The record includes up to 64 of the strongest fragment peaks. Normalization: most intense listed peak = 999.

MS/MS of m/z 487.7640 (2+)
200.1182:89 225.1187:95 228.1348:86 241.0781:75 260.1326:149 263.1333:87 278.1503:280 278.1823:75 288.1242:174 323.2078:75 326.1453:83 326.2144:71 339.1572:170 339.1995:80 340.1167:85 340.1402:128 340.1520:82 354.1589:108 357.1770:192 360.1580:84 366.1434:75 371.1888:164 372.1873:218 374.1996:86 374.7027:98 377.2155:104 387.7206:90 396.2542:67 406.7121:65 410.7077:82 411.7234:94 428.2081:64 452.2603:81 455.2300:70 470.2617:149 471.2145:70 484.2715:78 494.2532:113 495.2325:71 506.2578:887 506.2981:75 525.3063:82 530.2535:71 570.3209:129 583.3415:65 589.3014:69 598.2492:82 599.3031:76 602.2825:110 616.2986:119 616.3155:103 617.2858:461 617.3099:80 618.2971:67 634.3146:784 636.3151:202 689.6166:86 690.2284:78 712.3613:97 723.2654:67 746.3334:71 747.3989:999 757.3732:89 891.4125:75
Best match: GGLLQEVMK
Confidence in the match: 0.99
Mods: none | Monoisotopic mass: 973.5267 Da | Precursor error: -13.5 ppm | Matched intensity: 45% | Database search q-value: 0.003 | Neutral mass: 973.513 Da | Specificity: one end was not made by the enzyme | Stretches of unproven order: G1-L3, M8-K9
Marked peaks: b3 (228.1348) | y2 (278.1503) | b4-H2O (323.2078) | LQE internal (371.1888) | y6++ (374.1996) | y3 (377.2155) | LLQE internal (484.2715) | y4 (506.2578) | y5-H2O (616.2986) | y5-NH3 (617.2858) | y5 (634.3146) | y6 (747.3989)

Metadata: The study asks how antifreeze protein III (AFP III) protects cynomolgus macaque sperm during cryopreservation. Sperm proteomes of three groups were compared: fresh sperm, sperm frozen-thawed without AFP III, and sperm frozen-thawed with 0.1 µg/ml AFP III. Conditions of this sample: organism: Macaca fascicularis; material: sperm. Digest: trypsin. Which instrument? timsTOF Pro.